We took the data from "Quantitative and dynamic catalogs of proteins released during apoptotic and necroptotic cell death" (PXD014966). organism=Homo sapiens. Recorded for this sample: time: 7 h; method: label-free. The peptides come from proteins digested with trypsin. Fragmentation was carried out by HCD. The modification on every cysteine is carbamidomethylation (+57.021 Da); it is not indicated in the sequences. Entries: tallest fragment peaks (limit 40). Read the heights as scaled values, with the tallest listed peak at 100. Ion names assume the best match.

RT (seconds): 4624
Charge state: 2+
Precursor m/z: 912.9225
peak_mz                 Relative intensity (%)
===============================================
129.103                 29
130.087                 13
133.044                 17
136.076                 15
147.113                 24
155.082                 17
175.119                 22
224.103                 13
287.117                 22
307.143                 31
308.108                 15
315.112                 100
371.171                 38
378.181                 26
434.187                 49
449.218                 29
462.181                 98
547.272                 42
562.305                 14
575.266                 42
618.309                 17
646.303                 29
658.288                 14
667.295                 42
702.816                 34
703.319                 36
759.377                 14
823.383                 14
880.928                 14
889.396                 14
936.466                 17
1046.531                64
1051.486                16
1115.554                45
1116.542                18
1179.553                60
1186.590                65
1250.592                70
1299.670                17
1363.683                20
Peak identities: 147.113 y1, 307.143 y2, 378.181 y3, 449.218 y4, 562.305 y5, 823.383 y7, 936.466 y8, 1051.486 y9, 1179.553 y11, 1250.592 y12, 1363.683 y13, 155.082 b2, 315.112 b3, 462.181 b4, 575.266 b5, 646.303 b6, 703.319 b7, 889.396 b9, 129.103 y1-H2O, 130.087 y1-NH3, 1115.554 y11-CH4SO, 1186.590 y12-CH4SO, 1299.670 y13-CH4SO, 287.117 a3, 434.187 a4, 547.272 a5, 618.309 a6, 880.928 parent-CH4SO 2+, 308.108 internal-CF, 133.044 C(cam) immonium
Proposed peptide: PGCFIAGADINM(ox)LAACK (confidence 0.99)
Modifications: oxidation on M12 | Precursor mass error: -3.5 ppm | Protein match: Trifunctional enzyme subunit alpha, mitochondrial (HADHA, P40939) | Species: Homo sapiens | Measured neutral mass: 1823.830 Da | Stretches of unproven order: P1-G2, N11-M12